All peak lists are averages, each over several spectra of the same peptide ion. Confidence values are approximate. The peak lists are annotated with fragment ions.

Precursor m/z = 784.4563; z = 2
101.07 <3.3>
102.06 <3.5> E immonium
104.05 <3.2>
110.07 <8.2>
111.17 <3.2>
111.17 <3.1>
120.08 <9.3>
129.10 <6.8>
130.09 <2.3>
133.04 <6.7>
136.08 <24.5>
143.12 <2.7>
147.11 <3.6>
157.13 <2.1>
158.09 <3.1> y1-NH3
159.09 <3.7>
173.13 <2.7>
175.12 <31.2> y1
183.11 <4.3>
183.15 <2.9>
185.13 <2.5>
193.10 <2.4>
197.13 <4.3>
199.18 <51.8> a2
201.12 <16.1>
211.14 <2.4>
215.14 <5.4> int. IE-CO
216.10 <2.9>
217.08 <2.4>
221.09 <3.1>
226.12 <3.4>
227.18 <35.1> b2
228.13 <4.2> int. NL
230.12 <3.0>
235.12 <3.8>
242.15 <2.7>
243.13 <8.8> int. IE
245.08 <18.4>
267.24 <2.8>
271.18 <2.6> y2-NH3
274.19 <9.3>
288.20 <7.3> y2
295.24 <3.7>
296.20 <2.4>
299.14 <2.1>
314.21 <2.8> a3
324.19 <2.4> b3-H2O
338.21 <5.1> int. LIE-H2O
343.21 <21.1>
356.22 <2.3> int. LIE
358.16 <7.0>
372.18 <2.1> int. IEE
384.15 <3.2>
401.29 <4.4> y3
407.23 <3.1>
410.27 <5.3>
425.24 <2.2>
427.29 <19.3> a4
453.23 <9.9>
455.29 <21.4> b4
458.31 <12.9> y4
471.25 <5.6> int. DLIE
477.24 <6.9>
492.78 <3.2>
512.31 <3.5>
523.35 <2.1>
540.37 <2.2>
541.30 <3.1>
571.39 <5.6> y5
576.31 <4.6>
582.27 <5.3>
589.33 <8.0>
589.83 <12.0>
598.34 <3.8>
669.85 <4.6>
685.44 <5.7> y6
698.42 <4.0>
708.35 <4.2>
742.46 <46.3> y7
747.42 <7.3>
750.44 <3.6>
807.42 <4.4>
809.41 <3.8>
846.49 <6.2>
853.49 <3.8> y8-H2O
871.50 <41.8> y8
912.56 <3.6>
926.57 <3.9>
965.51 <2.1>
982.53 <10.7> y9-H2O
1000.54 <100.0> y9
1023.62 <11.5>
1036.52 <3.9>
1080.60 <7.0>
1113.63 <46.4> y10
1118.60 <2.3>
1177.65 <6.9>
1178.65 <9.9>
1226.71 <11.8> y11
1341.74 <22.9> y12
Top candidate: LLDLIEEGNLGLIR
ID confidence: 99%
Other possibilities: none in contention
Formula: C70H122N18O22; Monoisotopic mass: 1566.8981 Da; Matched intensity: 58%; Backbone bonds with an ion: 12 of 13

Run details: Organism: Escherichia coli. These are HCD spectra.